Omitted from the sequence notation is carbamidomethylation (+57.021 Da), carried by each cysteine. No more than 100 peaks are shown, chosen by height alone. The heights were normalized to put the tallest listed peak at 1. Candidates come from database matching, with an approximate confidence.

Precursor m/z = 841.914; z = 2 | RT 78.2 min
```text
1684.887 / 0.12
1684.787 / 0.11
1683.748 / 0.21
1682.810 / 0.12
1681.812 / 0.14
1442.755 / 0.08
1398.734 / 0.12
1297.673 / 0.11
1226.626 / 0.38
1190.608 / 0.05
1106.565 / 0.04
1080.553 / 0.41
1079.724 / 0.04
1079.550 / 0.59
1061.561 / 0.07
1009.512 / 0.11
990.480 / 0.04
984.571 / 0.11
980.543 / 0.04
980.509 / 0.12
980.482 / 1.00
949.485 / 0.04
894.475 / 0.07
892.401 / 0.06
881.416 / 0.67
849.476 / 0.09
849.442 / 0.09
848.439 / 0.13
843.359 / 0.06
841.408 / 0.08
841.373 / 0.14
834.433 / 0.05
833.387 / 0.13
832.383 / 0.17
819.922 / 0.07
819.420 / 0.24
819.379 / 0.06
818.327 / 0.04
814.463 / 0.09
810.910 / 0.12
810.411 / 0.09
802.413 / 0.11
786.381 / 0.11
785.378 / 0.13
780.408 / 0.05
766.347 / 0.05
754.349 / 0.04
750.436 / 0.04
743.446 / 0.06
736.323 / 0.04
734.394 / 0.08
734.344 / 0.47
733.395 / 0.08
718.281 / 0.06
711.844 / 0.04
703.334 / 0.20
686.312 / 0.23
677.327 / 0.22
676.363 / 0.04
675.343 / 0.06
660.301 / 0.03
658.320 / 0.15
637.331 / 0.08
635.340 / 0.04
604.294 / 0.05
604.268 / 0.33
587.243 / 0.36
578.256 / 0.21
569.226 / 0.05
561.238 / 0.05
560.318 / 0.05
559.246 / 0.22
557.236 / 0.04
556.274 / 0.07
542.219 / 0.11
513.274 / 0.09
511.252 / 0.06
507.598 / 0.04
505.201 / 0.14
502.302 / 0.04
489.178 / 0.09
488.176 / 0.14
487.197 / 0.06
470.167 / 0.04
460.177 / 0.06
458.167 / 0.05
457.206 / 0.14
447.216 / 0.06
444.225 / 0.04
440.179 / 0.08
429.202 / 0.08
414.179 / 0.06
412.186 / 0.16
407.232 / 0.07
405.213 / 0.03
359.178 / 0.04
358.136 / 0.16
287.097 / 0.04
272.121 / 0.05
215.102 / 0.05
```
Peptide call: VDGNAFVVFGVMNGEK
Reliability: firm, 99%
Other contenders: nothing close
Molecular formula: C75H115N19O23S
Calculated mass: 1681.8134 Da
Bonds covered: 11 of 15
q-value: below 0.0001
Stretches of unproven order: V1-D2, N13-K16
Matched peaks: y9 980.482 | y8 881.416 | y10 1079.550 | y7 734.344 | y10 M+1 1080.553 | y11 1226.626 | b6-NH3 587.243 | b6 604.268 | b7-NH3 686.312 | y6 677.327 | y5 578.256 | b7 703.334 | internal DGNA 358.136 | b5 457.206 | b8-NH3 785.378 | parent 1682.810 | b8 802.413 | b8-NH3 M+1 786.381 | y12 1297.673 | y4-H2O 429.202 | b5-NH3 440.179 | y4 447.216 | a7 675.343 | y5-NH3 561.238 | b2 215.102 | b3 272.121 | internal DGN 287.097 | b9 949.485 | y6-NH3 660.301

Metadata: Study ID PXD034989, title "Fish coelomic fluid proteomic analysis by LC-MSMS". Digestion was done with trypsin. Mass spectrometer used: timsTOF Pro.